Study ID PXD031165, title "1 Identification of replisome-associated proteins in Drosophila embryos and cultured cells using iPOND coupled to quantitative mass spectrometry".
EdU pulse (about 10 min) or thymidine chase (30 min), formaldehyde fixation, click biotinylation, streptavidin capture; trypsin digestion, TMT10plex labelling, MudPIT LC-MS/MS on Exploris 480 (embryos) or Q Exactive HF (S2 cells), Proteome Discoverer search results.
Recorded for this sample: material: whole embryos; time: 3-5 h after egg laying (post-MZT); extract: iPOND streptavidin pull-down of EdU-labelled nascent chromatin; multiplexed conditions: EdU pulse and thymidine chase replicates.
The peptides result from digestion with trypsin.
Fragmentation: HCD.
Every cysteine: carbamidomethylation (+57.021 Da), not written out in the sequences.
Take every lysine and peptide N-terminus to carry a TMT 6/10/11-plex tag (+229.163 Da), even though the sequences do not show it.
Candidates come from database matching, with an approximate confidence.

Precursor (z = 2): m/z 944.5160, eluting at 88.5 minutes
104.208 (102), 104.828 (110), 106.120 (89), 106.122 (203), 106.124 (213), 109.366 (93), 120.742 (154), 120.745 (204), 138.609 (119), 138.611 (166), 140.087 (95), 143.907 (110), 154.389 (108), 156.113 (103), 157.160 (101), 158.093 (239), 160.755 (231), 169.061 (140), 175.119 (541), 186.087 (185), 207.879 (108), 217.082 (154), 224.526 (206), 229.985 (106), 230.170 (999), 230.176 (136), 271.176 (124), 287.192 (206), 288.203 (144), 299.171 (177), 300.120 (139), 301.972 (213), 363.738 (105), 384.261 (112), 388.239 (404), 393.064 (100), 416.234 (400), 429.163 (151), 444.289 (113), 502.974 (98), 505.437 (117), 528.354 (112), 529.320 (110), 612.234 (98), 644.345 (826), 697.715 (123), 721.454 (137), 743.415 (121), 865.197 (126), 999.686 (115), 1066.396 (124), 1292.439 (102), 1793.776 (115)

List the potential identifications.
GEIDVTESELQGLLR
Confidence: 99%

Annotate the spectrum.
whole tag (230.170); b4 (644.345); y1 (175.119); a2 (388.239); b2 (416.234); y1-NH3 (158.093); b1 (287.192); int LQG (299.171); y2 (288.203); y2-NH3 (271.176); b5 (743.415); y3-NH3 (384.261); b3 (529.320)

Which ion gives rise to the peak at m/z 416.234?
m/z 416.234 corresponds to b2, i.e. the first 2 residues (GE), charge 1+.

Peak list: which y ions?
y1 and y2.

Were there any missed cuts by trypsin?
None present.

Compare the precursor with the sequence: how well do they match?
The computed m/z is 944.5149; the error is therefore +1.2 ppm.